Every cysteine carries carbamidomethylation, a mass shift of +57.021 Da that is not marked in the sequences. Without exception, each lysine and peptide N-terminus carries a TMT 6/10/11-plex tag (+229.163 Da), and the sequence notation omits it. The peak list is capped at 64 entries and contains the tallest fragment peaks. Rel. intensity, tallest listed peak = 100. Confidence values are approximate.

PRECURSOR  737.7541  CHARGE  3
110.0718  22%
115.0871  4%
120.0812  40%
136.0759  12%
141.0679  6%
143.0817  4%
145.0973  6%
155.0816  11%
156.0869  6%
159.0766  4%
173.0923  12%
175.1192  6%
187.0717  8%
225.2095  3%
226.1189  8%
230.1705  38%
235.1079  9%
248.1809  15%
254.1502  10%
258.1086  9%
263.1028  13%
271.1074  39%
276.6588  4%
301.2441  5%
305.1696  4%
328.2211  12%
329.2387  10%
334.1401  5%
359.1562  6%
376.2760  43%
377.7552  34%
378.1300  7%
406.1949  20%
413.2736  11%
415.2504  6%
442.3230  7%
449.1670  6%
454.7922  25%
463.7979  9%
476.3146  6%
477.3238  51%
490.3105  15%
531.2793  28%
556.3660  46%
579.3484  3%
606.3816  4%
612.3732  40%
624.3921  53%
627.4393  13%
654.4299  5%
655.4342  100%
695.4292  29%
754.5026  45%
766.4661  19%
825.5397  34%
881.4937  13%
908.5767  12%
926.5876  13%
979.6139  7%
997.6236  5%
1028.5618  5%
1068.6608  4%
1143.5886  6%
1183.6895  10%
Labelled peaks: 376.2760: y1, 477.3238: y2, 624.3921: y3, 695.4292: y4, 766.4661: y5, 881.4937: y6, 1028.5618: y7, 1143.5886: y8, 329.2387: b1, 442.3230: b2, 556.3660: b3, 655.4342: b4, 754.5026: b5, 825.5397: b6, 926.5876: b7, 997.6236: b8, 1068.6608: b9, 1183.6895: b10, 606.3816: y3-H2O, 908.5767: b7-H2O, 979.6139: b8-H2O, 301.2441: a1, 627.4393: a4, 115.0871: internal AA-CO, 143.0817: internal AA, 145.0973: internal AT-CO, 155.0816: internal AT-H2O, 159.0766: internal AD-CO, 173.0923: internal AT, 187.0717: internal AD, 235.1079: internal DF-CO, 258.1086: internal AAD, 263.1028: internal DF, 334.1401: internal ADF, 359.1562: internal TAAD, 378.1300: internal DFD, 449.1670: internal ADFD, 120.0812: imm(F), 230.1705: cleaved tag
Likeliest peptide: VLNVVATAADFDAAFTK
Estimated confidence: 99%
Next best: none
Formula: C96[13C]8H165N21[15N]2O29
Precursor mass error: +2.4 ppm
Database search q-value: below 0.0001
Source protein: Phosphoribosylamine--glycine ligase (purD, Q31PR4)
Position in protein: 382-398
Organism: Synechococcus elongatus

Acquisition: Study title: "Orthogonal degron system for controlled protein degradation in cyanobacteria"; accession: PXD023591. Species sampled: Synechococcus elongatus PCC 7942 = FACHB-805. Sample details: strain: PCC 7942; method: TMT labelling, nanoLC-MS/MS Q Exactive HF-X, HCD DDA; mixed conditions: uninduced, 2 h induced, 4 h induced degron system (3 replicates each). Digested with trypsin.